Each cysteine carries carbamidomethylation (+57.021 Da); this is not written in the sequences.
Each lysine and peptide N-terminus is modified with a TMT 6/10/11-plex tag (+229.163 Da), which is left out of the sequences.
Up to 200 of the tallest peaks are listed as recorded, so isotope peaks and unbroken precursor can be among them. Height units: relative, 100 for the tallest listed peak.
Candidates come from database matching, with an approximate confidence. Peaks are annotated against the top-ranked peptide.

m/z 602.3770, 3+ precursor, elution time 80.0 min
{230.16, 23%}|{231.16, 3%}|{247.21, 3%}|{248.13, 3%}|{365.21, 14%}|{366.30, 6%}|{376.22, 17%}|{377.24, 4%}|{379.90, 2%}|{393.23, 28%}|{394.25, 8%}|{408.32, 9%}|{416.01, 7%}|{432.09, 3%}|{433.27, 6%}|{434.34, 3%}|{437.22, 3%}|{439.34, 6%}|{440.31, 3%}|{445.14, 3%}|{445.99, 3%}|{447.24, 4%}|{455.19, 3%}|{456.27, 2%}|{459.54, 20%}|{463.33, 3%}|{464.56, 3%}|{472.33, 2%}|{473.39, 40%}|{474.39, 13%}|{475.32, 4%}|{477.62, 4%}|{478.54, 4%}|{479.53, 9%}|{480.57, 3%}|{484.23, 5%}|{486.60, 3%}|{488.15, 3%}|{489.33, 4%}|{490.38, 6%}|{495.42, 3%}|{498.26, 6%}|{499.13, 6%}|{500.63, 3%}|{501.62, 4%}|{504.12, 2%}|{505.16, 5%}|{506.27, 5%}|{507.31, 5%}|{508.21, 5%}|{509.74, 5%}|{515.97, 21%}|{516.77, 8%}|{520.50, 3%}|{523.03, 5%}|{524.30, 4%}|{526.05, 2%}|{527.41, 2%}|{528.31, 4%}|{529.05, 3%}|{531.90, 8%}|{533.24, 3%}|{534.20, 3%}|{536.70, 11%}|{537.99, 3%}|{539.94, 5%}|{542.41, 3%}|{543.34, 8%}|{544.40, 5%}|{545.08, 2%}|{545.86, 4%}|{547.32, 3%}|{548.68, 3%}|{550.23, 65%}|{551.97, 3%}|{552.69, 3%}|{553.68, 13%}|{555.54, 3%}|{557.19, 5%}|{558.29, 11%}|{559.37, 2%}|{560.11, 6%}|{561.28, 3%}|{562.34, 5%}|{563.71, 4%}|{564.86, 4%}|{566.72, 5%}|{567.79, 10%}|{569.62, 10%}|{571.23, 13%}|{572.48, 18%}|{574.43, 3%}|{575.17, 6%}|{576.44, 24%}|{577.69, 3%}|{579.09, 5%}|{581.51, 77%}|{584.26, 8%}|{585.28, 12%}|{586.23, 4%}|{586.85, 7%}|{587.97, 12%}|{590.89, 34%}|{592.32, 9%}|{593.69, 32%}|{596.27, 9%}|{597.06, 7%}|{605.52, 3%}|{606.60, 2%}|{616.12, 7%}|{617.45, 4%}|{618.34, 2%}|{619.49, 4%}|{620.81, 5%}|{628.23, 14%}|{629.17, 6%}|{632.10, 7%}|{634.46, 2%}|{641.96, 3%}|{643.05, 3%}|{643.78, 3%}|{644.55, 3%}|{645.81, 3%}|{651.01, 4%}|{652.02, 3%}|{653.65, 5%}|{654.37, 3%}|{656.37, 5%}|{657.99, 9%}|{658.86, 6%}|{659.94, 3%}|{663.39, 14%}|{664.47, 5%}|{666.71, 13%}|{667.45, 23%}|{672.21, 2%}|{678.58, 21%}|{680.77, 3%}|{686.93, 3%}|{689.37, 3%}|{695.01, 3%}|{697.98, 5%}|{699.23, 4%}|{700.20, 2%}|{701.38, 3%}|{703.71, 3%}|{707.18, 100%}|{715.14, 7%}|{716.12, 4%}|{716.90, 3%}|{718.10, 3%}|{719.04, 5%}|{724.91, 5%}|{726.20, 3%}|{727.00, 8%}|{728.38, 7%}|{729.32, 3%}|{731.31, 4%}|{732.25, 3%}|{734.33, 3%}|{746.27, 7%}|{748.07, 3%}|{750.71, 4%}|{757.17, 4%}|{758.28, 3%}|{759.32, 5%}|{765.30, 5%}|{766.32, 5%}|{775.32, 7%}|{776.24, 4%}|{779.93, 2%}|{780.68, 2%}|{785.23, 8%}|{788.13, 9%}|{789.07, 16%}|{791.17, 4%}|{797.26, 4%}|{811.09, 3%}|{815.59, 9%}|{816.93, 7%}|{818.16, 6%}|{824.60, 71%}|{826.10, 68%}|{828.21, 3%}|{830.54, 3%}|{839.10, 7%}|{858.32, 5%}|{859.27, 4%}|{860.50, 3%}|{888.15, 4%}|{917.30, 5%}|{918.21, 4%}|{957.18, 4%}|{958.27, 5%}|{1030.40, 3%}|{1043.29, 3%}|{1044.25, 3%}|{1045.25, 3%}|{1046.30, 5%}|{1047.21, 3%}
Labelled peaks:
| m/z | ion |
|---|---|
| 376.22 | y1 +K |
| 473.39 | y2 +P |
| 830.54 | y3 +K |
| 459.54 | y4(2+) +S |
| 515.97 | y5(2+) +I |
| 572.48 | y6(2+) +I |
| 707.18 | y9(2+) +PDG |
| 393.23 | b1 +Y |
| 479.53 | b7-H2O(2+) |
| 365.21 | a1 |
| 377.24 | y1 13C |
| 394.25 | b1 13C |
| 474.39 | y2 13C |
Call: YPDGIISKPK
Conf.: 99%
Elemental formula: C76[13C]12H144N15[15N]3O21 | Calculated mass: 1804.1067 Da | Share of listed intensity explained: 19% | Backbone bonds with an ion: 7 of 9 | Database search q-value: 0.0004 | Taxon: Homo sapiens | Precursor neutral mass: 1804.109 Da

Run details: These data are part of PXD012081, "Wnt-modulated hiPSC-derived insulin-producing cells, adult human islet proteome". This sample is of Homo sapiens origin. Protease: trypsin. Note that the data were acquired on Orbitrap Fusion with CID fragmentation. Fragment masses are of low resolution, good to about 0.5 m/z.